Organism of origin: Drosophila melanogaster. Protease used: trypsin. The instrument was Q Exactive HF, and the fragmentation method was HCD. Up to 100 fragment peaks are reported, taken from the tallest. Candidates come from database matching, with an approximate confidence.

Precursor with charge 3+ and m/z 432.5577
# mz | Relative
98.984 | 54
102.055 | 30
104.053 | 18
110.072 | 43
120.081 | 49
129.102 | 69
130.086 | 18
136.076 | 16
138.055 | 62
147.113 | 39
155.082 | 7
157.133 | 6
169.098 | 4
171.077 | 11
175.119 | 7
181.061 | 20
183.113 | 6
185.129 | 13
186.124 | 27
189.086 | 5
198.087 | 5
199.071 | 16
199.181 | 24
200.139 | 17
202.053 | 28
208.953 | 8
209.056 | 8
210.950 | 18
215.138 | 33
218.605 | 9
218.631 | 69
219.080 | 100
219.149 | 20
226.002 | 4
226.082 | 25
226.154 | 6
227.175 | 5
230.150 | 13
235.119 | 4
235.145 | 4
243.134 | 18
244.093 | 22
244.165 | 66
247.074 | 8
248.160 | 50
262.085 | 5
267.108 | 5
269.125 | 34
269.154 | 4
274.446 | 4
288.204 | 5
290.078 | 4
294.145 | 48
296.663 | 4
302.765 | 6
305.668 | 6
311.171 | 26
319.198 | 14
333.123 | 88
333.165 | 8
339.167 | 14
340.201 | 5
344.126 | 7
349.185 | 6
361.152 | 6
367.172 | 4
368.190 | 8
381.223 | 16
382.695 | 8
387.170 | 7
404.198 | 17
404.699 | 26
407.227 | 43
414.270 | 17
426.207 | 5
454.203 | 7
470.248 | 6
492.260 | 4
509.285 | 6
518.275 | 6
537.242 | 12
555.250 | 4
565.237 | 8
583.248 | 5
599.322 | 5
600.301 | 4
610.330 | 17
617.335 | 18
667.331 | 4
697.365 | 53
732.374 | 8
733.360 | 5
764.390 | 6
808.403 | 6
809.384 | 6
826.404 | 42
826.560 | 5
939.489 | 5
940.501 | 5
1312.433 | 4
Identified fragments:
ion	m/z
a1	102.055
immonium H	110.072
y1-H2O	129.102
y1-NH3	130.086
y1	147.113
b2-H2O	226.082
y2-H2O	226.154
b2	244.093
y2	244.165
y5-H2O 2+	296.663
y5 2+	305.668
b3-H2O	339.167
y6 2+	349.185
TQH internal	367.172
y3	381.223
y7-H2O 2+	404.699
STQH internal	454.203
y8 2+	470.248
y4-NH3	492.260
y4	509.285
y9-NH3 2+	518.275
y5	610.330
y6	697.365
y7-NH3	809.384
y7	826.404
y8	939.489
y8 13C	940.501
Possible identities: {"ENIIESTQHPK": 0.99}
Formula: C55H90N16O20; Mass error: -0.4 ppm; Explained intensity: 31%; Bond coverage: 9 of 10; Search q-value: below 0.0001; Protein match: Titin (sls, Q9I7U4); Protein positions: 2988-2998; Species: Drosophila melanogaster